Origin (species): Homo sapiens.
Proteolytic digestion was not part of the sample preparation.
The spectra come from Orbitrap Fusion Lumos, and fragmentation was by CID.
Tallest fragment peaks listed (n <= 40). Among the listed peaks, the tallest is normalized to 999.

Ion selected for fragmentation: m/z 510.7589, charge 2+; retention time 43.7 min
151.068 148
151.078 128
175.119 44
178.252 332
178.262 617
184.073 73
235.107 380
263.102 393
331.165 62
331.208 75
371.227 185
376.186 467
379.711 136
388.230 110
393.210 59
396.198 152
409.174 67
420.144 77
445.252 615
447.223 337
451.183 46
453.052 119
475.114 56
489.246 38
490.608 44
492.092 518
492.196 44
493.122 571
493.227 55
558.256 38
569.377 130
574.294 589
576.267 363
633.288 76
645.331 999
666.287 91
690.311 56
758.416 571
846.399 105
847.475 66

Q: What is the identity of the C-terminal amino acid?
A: Arginine, R.

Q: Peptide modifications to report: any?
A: None.

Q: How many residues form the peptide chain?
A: Number of residues: 10.

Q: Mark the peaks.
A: y1 = 175.119; a2 = 235.107; b2 = 263.102; y3 = 331.208; b3 = 376.186; y8^2 = 379.711; y4 = 388.230; y5 = 445.252; b4 = 447.223; b5-18 = 558.256; y6 = 574.294; b5 = 576.267; b6 = 633.288; y7 = 645.331; b7 = 690.311; y8 = 758.416; b9 = 846.399

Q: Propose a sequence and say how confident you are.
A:
  DFLAEGGGVR	0.99

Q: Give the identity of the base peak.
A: m/z 645.331: y7, the last 7 residues (AEGGGVR), charge 1+.

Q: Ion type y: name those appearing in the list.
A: y1, y3, y4, y5, y6, y7 and y8.

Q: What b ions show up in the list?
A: b2, b3, b4, b5, b6, b7 and b9.